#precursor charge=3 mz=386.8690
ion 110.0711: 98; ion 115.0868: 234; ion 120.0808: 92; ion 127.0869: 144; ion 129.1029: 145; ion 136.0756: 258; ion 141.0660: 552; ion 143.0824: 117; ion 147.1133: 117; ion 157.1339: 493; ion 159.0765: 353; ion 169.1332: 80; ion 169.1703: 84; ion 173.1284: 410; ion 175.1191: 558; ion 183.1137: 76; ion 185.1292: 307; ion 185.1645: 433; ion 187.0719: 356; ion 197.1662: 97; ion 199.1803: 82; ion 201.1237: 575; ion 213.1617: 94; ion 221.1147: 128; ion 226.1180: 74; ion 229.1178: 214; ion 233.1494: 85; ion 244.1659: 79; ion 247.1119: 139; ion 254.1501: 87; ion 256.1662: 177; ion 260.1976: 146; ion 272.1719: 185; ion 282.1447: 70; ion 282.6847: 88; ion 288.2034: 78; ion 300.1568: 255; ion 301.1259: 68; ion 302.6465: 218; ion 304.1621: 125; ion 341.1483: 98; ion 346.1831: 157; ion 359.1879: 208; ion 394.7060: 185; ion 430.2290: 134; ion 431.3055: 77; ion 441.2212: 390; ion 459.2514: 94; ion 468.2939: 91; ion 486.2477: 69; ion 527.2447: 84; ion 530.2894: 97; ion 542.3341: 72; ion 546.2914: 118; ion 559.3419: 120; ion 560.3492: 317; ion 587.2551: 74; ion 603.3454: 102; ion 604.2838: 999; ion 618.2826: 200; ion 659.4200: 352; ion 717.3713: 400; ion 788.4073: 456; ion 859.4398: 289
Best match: ADLAAIYHER (high, 99%)
Modifications: none
Elemental formula: C51H79N15O16
Theoretical neutral mass: 1157.5829 Da
Share of listed intensity explained: 58%
Backbone bonds with an ion: 8 of 9
Protein: Glycerophosphocholine cholinephosphodiesterase ENPP6 (ENPP6, Q6UWR7)
Measured neutral mass: 1157.585 Da
Identified fragments:
  175.1191 y1
  304.1621 y2
  441.2212 y3
  221.1147 y3++
  604.2838 y4
  302.6465 y4++
  717.3713 y5
  359.1879 y5++
  788.4073 y6
  394.7060 y6++
  859.4398 y7
  430.2290 y7++
  187.0719 b2
  300.1568 b3
  587.2551 y4-NH3
  282.1447 b3-H2O
  159.0765 a2
  115.0868 internal AA-CO
  143.0824 internal AA
  157.1339 internal LA-CO
  185.1292 internal LA
  201.1237 internal DL-CO
  229.1178 internal DL
  256.1662 internal LAA
  110.0711 Imm-H
  136.0756 Imm-Y

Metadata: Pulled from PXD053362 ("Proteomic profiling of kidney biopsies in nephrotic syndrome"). The sample was sourced from Homo sapiens. Conditions of this sample: material: laser-microdissected kidney biopsy tissue (FFPE); clinical group: idiopathic nephrotic syndrome. The digestion used trypsin. Instrument = Orbitrap Exploris 480; fragmentation = HCD.